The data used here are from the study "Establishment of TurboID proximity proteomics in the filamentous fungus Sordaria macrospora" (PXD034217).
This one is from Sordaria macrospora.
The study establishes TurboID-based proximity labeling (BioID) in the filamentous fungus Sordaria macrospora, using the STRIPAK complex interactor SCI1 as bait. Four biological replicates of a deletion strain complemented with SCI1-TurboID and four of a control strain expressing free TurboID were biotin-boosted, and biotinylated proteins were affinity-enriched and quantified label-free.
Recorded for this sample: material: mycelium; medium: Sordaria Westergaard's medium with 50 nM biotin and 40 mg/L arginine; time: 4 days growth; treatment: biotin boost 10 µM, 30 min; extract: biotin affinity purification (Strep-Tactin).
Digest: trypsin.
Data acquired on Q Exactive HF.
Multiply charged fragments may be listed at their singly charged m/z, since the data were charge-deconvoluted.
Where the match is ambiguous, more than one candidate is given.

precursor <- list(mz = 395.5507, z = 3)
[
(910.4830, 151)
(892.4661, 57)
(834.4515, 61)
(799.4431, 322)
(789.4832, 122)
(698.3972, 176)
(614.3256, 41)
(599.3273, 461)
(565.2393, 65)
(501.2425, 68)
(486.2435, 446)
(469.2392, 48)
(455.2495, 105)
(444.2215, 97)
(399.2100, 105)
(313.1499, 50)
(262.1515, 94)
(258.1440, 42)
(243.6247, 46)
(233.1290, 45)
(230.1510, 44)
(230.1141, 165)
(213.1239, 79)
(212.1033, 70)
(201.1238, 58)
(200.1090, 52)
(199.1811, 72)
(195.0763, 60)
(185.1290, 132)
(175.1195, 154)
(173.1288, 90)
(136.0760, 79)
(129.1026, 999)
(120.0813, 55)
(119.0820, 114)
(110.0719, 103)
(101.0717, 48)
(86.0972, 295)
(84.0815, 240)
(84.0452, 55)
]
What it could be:
- [+57.0215]-VTQTVLSHSR | leaning, 70%
Peaks accounted for:
- 129.1026: a1+
- 599.3273: y5+
- 486.2435: y4+
- 799.4431: y7+
- 86.0972: Imm-L/I
- 698.3972: y6+
- 230.1141: int. TQ
- 175.1195: y1+
- 910.4830: y8-NH3+
- 399.2100: y3+
- 455.2495: y8-H2O++
- 110.0719: Imm-H
- 262.1515: y2+
- 173.1288: int. TV-CO
- 212.1033: int. TQ-H2O
- 201.1238: int. TV
- 84.0452: Imm-Q-NH3
- 200.1090: y3++
- 101.0717: Imm-Q
- 469.2392: b4-H2O+
- 243.6247: y4++
- 230.1510: a2+
- 258.1440: b2+